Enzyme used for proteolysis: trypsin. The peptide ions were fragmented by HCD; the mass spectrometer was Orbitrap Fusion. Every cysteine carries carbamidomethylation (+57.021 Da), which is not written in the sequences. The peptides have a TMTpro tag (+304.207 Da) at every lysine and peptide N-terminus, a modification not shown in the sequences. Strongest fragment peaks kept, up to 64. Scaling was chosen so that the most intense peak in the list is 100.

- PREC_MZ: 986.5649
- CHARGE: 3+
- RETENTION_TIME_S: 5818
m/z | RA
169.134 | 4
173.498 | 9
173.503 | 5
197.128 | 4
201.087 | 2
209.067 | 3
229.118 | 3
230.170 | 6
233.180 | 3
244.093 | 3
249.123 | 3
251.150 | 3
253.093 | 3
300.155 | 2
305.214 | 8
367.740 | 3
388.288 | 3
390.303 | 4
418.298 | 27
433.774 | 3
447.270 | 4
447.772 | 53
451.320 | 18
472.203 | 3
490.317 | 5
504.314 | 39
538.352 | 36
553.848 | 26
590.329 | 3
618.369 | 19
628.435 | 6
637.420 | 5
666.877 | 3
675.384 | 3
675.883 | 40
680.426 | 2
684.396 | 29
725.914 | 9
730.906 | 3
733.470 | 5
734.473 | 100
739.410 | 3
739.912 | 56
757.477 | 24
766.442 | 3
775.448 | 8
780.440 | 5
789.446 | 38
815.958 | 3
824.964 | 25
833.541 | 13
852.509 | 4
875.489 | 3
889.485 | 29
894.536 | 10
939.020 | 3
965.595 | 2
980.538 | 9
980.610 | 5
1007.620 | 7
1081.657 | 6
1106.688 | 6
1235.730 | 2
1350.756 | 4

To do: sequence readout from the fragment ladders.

The precursor m/z of 986.5649 at charge 3+ translates to a neutral mass of 2956.673 Da.

In the y series, reading runs from the C-terminus and begins at water plus a proton (19.018):
y1 451.320: +432.302 = K(+304.21)
y2 538.352: +87.032 = S
y3 637.420: +99.068 = V
y4 734.473: +97.053 = P
y5 833.541: +99.068 = V
y6 980.610: +147.069 = F
y7 1081.657: +101.047 = T
What remains between the final y ion and the whole peptide (MH+)? 1876.02 = residues not identified by this step

b series from the N-terminal end, starting value H+ (1.007):
b1 418.298: +417.291 = L/I with the terminal +304.21
b3 628.435: +210.137 = a gap that may be L/I + P (this step gives no order)
b4 757.477: +129.042 = E
b5 894.536: +137.059 = H
b6 1007.620: +113.084 = L/I
b7 1106.688: +99.068 = V
b8 1235.730: +129.042 = E
b9 1350.756: +115.026 = D

The complement of y 1081.657 lies 526.27 from b 1350.756: residues not identified by this step

Combined: L[210.137]EHLVED[526.27]TFVPVSK. These steps give only the mass of each gap. Mass does not tell L from I, so L stands for either.

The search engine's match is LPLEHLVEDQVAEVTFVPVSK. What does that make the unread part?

- PL: calculated 210.137, observed 210.137
- QVAEV: calculated 526.275, observed 526.27
Total: 2956.677 Da calculated, 2956.673 Da from the precursor.

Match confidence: very strong, 99%
Peak labels:
- 169.134: int(VP-CO)
- 197.128: int(VP)
- 201.087: int(AE)
- 229.118: int(VE)
- 244.093: int(DQ)
- 249.123: int(TF)
- 251.150: int(HL)
- 300.155: int(VAE)
- 305.214: cleaved tag
- 367.740: y4++
- 390.303: a1
- 418.298: b1
- 447.772: b5++
- 451.320: y1
- 472.203: int(VEDQ)
- 504.314: b6++
- 538.352: y2
- 553.848: b7++
- 590.329: int(PLEHL)
- 618.369: b8++
- 628.435: b3
- 637.420: y3
- 666.877: b9-H2O++
- 675.883: b9++
- 730.906: b10-H2O++
- 734.473: y4
- 739.912: b10++
- 757.477: b4
- 780.440: b11-H2O++
- 789.446: b11++
- 815.958: b12-H2O++
- 824.964: b12++
- 833.541: y5
- 889.485: b13++
- 894.536: b5
- 939.020: b14++
- 980.538: b15-H2O++
- 980.610: y6
- 1007.620: b6
- 1081.657: y7
- 1106.688: b7
- 1235.730: b8
- 1350.756: b9